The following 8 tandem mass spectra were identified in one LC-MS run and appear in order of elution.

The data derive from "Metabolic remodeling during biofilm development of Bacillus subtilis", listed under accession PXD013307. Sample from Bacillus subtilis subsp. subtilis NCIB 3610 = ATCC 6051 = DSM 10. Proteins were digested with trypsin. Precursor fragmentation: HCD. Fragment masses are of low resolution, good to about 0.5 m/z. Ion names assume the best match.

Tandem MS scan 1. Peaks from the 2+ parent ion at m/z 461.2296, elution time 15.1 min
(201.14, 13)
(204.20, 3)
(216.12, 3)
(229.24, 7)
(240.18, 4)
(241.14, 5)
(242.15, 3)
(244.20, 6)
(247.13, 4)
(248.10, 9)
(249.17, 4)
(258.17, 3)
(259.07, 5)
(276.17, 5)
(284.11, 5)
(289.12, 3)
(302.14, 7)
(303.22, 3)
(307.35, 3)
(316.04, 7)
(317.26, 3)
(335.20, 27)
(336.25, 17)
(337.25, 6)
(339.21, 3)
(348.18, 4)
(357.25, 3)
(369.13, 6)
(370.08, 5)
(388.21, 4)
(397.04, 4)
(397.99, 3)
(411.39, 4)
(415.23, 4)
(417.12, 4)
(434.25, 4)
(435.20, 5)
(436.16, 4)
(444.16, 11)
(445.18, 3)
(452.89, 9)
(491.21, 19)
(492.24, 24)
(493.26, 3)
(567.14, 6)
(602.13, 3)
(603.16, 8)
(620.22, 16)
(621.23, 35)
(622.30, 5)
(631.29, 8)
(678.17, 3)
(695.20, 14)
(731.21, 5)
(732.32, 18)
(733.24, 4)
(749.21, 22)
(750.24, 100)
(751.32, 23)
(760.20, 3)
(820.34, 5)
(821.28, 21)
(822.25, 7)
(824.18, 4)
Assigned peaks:
248.10,y2
335.20,y3
434.25,y4
491.21,y5
620.22,y6
749.21,y7
820.34,y8
302.14,b3
732.32,y7-NH3
284.11,b3-H2O
733.24,y7-NH3 13C
Possible sequences:
#1 TAEEGVSTK (99%)

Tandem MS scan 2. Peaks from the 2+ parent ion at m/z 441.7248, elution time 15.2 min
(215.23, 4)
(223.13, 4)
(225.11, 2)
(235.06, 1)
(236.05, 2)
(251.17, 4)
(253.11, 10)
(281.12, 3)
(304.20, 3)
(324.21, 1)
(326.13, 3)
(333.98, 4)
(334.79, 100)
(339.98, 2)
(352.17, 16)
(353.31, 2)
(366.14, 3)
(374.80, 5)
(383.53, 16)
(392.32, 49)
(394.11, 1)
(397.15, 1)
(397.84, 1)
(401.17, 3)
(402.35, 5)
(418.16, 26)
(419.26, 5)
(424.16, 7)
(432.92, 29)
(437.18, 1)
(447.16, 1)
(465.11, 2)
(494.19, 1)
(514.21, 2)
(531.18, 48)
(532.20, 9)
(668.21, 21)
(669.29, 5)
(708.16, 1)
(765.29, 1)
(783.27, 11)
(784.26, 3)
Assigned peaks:
304.20,y2
418.16,y3
531.18,y4
668.21,y5
334.79,y5++
783.27,y6
392.32,y6++
215.23,b2
352.17,b3
465.11,b4
401.17,y3-NH3
333.98,b3-H2O
432.92,precursor-H2O++
353.31,b3 13C
419.26,y3 13C
532.20,y4 13C
669.29,y5 13C
784.26,y6 13C
Possible sequences:
#1 VDHLNER (99%)

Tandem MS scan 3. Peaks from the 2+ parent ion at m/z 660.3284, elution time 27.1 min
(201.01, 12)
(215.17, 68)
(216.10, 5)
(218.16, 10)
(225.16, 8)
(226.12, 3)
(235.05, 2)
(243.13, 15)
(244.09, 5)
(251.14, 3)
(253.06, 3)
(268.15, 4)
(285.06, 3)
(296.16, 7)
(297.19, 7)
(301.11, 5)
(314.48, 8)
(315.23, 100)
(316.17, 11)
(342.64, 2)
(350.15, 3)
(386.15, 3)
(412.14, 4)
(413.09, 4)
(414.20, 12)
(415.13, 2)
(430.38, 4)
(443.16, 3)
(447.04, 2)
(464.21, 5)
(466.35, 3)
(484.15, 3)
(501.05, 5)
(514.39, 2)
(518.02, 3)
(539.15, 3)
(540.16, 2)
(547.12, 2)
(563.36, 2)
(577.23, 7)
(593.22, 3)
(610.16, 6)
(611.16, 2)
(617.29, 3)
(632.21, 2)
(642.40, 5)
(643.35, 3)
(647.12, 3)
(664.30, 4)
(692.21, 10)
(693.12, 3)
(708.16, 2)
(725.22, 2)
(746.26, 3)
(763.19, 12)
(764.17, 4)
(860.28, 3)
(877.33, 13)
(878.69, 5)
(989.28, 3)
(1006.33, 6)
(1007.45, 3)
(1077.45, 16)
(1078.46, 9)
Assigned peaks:
218.16,y2
315.23,y3
414.20,y4
577.23,y5
692.21,y6
763.19,y7
877.33,y8
1006.33,y9
1077.45,y10
243.13,b2
443.16,b4
201.01,y2-NH3
746.26,y7-NH3
225.16,b2-H2O
296.16,b3-H2O
610.16,b6-H2O
725.22,b7-H2O
215.17,a2
693.12,y6 13C
764.17,y7 13C
1007.45,y9 13C
1078.46,y10 13C
Possible sequences:
#1 EIAENADYVPAK (99%)

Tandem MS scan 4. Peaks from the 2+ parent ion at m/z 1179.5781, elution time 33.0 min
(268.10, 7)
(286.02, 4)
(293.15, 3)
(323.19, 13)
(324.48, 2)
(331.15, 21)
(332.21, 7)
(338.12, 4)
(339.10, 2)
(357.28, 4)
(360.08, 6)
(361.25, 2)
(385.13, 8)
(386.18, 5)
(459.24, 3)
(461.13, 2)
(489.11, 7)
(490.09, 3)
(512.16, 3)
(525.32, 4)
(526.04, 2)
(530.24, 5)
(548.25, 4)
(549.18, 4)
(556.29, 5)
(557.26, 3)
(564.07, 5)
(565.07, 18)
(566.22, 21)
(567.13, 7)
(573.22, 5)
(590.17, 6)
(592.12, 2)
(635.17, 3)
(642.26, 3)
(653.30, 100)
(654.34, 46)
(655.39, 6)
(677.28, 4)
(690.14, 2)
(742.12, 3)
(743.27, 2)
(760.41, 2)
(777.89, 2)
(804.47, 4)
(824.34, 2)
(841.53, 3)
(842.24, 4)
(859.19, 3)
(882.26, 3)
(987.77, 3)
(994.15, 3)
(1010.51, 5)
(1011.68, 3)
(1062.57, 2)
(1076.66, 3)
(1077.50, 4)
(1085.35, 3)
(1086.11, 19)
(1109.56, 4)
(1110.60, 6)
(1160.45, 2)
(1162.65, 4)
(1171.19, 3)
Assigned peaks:
331.15,y3
459.24,y4
556.29,y5
653.30,y6
1010.51,y9
1109.56,y10
286.02,b3
385.13,b4
548.25,b5
677.28,b6
268.10,b3-H2O
530.24,b5-H2O
557.26,y5 13C
654.34,y6 13C
1011.68,y9 13C
Possible sequences:
#1 STPVYETVDQEVQNDPPKPSK (99%)

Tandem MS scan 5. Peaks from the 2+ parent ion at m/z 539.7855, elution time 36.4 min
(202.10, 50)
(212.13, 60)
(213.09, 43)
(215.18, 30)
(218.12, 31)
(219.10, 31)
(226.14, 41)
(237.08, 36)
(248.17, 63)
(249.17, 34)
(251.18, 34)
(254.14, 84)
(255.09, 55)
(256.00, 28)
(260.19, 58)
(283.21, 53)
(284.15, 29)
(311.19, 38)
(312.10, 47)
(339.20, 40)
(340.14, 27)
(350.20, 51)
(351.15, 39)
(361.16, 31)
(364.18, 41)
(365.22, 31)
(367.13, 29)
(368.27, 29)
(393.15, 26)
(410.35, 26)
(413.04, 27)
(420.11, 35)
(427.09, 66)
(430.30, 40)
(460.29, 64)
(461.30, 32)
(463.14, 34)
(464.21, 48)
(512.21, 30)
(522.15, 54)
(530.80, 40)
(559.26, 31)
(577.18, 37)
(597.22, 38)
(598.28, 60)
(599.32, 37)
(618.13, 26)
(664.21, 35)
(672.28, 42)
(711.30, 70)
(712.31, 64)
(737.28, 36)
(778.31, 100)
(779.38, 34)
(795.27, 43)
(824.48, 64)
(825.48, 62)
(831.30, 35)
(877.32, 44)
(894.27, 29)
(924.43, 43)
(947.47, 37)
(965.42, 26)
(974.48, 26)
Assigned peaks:
218.12,y2
460.29,y4
559.26,y5
672.28,y6
410.35,y7++
947.47,y9
260.19,b3
530.80,precursor-H2O++
Possible sequences:
#1 MGAM[Oxidation]IVELAK (85%)
#2 M[Oxidation]GAMIVELAK (5%)

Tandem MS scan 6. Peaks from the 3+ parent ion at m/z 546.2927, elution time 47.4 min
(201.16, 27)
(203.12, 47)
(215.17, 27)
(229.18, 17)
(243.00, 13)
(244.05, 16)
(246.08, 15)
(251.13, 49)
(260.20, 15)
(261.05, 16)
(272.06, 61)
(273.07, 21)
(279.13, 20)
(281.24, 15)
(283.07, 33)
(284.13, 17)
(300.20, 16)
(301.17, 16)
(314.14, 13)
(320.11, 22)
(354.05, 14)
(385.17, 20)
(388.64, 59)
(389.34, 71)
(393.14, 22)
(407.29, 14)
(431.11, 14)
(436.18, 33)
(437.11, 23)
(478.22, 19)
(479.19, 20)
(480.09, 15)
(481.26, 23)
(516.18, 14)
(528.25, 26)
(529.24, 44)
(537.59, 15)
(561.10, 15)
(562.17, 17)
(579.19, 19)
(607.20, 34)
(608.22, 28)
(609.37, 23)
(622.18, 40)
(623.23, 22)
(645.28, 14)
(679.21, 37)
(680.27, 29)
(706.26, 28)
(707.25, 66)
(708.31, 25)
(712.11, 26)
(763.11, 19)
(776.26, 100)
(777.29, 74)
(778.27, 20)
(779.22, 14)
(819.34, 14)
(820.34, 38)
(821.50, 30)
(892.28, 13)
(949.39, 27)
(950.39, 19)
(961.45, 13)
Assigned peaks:
645.28,y6
776.26,y7
388.64,y7++
712.11,y13++
215.17,b2
272.06,b3
431.11,b8++
561.10,b10++
244.05,a3
516.18,y5 or b5-H2O
Possible sequences:
#1 LTGFDVEVMEAVAKK (90%)

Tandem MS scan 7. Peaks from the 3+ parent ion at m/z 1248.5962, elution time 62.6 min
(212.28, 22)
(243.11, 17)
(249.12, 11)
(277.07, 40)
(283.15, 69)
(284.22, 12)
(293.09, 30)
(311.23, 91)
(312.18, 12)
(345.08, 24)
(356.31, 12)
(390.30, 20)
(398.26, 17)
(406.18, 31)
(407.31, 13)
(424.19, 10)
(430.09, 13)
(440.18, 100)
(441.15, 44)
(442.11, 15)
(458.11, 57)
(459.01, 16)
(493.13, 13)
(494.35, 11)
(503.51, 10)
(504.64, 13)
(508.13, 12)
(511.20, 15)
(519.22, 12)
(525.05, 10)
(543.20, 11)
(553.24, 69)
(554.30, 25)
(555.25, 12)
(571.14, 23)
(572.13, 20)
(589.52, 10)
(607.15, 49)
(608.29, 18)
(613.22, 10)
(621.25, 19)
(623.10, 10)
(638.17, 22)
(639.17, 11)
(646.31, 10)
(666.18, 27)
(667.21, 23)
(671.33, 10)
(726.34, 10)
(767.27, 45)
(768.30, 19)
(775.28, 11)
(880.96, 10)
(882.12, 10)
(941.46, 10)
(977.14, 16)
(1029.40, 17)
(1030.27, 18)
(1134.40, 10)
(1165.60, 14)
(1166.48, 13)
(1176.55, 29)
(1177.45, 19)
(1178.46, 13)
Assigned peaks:
607.15,y5
767.27,y6
1029.40,y8
311.23,b2
440.18,b3
553.24,b4
277.07,b4++
666.18,b5
293.09,b2-H2O
283.15,a2
1176.55,y9 or b10
554.30,b4 13C
608.29,y5 13C
768.30,y6 13C
Possible sequences:
#1 FYELLPNVSITNSYGPTEATVEAAFFDC[Carbamidomethyl]PPHEK (90%)

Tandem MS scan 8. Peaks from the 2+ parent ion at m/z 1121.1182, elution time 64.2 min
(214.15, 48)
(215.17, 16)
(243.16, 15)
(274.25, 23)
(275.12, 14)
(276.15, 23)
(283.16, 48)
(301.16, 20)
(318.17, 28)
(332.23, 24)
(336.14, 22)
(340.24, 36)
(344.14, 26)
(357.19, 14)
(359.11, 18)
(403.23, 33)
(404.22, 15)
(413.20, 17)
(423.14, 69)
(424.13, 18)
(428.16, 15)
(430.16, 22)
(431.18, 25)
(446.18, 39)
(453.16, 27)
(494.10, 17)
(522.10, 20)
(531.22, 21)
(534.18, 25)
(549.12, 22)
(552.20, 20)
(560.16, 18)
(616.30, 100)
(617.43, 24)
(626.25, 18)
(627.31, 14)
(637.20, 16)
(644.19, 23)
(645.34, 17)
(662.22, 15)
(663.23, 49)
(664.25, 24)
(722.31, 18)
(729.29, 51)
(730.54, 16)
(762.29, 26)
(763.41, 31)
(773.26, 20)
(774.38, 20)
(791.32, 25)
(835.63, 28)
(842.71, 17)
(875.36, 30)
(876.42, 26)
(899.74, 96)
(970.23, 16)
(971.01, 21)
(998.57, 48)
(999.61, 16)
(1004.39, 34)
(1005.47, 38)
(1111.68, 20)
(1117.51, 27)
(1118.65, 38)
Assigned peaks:
275.12,y3
332.23,y4
446.18,y5
616.30,y7
729.29,y8
998.57,y11
1111.68,y12
971.01,y19++
214.15,b2
301.16,b3
549.12,b5
662.22,b6
791.32,b7
428.16,y5-H2O
283.16,b3-H2O
430.16,b4-H2O
431.18,b4-NH3
531.22,b5-H2O
773.26,b7-H2O
763.41,a7
617.43,y7 13C
999.61,y11 13C
Possible sequences:
#1 NVSFTLEPNQIVGLIGLNGAGK (99%)